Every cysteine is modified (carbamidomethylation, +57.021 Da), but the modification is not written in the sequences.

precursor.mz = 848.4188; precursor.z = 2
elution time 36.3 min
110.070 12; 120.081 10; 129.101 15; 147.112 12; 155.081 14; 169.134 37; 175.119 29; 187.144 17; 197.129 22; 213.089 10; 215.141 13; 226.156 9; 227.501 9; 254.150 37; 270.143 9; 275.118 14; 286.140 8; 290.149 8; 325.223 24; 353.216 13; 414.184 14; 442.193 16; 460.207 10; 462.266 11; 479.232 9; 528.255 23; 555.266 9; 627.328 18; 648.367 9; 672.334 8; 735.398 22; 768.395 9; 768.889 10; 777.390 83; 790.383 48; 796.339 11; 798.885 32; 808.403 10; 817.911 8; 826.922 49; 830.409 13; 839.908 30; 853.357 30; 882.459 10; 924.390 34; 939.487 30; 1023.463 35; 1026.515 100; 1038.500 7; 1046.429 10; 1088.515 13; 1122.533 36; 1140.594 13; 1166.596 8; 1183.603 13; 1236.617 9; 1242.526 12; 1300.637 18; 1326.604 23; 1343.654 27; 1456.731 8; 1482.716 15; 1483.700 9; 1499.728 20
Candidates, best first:
* VPGVCR[+0.9840]SGFSSVSLSR [highly likely]
Modified residues: citrullination on R6; Calculated mass: 1694.8410 Da; Matched intensity: 48%; Stretches of unproven order: S11-V12, S13-S15
Peak identities: 1026.515 = y10 | 790.383 = y15-NH3^2+ | 169.134 = a2 | 254.150 = b3 | 798.885 = y15^2+ | 939.487 = y9 | 839.908 = precursor-NH3^2+ | 175.119 = y1 | 1343.654 = y12 | 325.223 = a4 | 1326.604 = y12-NH3 | 735.398 = y7 | 197.129 = b2 | 1499.728 = y14 | 1482.716 = y14-NH3 | 155.081 = int PG | 353.216 = b4 | 1183.603 = y11 | 462.266 = y4 | 882.459 = y8 | 120.081 = immonium F | 226.156 = a3 | 648.367 = y6 | 672.334 = y12^2+ | 1166.596 = y11-NH3

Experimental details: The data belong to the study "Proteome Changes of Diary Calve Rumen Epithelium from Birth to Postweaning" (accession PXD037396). Derived from Bos taurus. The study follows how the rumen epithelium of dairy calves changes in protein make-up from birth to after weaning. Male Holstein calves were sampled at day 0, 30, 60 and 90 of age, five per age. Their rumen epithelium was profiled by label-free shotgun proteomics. Sample conditions: strain: Holstein; material: rumen epithelium. Proteins were proteolysed with trypsin. Spectra were recorded on Q Exactive HF using HCD fragmentation.